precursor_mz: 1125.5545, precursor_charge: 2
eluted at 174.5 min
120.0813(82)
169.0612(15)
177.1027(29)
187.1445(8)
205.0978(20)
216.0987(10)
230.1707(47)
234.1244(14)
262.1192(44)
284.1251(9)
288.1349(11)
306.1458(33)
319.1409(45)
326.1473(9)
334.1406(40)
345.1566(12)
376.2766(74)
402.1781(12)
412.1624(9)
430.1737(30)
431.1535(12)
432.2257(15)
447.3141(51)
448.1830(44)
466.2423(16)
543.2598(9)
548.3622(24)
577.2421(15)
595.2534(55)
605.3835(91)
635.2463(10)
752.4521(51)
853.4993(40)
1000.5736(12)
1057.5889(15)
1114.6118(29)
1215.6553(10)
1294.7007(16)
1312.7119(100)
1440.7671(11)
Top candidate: [+42.0106]-SGFNFGGTGAPTGGFTFGTAK[+229.1629] 0.99
Molecular formula: C100[13C]4H149N24[15N]O31; Monoisotopic mass: 2249.0956 Da; Error: -0.5 ppm; Bond coverage: 15 of 20; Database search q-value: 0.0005; Protein: Nuclear pore glycoprotein p62 (NUP62, P37198); Location: 2-22; Taxon: Homo sapiens; Observed mass: 2249.094 Da; Order not fixed by the main ion series: S1-F3, G6-T8, G9-A10
Ions assigned:
376.2766  y1
447.3141  y2
548.3622  y3
605.3835  y4
752.4521  y5
853.4993  y6
1000.5736  y7
1057.5889  y8
1114.6118  y9
1215.6553  y10
1312.7119  y11
1440.7671  y13
334.1406  b3
448.1830  b4
595.2534  b5
1294.7007  y11-18
169.0612  b2-18
430.1737  b4-18
431.1535  b4-17
577.2421  b5-18
635.2463  b6-17
306.1458  a3
177.1027  int(GF-28)
205.0978  int(GF)
216.0987  int(GGT)
234.1244  int(FN-28)
262.1192  int(FN)
319.1409  int(GFN)
120.0813  Imm-F
230.1707  cleaved tag

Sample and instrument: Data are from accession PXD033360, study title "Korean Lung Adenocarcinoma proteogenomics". The sample under study is from Homo sapiens. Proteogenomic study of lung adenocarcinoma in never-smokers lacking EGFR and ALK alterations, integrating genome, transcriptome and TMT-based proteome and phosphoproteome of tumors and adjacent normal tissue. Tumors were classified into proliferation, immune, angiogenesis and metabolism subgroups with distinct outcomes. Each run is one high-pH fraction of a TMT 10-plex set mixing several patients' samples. Experimental condition: material: lung tissue; clinical group: never-smoker lung adenocarcinoma without EGFR or ALK alteration; extract: tryptic peptides, high-pH reversed-phase fraction, global proteome; fraction: 7. Proteolysis: trypsin. Acquisition details: instrument Q Exactive, fragmentation HCD.